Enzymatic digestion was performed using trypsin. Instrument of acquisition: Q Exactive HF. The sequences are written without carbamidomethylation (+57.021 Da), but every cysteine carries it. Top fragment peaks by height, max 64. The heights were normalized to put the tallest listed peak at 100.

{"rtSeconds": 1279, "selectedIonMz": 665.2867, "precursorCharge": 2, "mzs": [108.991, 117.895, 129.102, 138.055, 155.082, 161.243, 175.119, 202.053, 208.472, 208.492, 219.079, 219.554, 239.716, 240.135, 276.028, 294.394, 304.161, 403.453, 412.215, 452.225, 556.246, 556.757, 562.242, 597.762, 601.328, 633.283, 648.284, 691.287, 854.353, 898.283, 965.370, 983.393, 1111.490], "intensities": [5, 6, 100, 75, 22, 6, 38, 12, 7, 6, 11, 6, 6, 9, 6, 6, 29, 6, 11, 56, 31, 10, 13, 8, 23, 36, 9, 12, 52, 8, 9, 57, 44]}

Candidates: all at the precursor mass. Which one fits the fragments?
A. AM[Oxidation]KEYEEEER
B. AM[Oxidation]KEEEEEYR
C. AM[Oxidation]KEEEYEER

Selected: A, AM[Oxidation]KEYEEEER. The b and y ion matches total 9 for A, 6 for B and 7 for C.

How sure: 99%
Matched peaks: y7 983.393; y6 854.353; y8 1111.490; y1 175.119; prec-CH4SO²⁺ 633.283; y8²⁺ 556.246; y2 304.161; b2-CH4SO 155.082; y4 562.242; y5 691.287; b4-CH4SO 412.215; b2 219.079; y7-H2O 965.370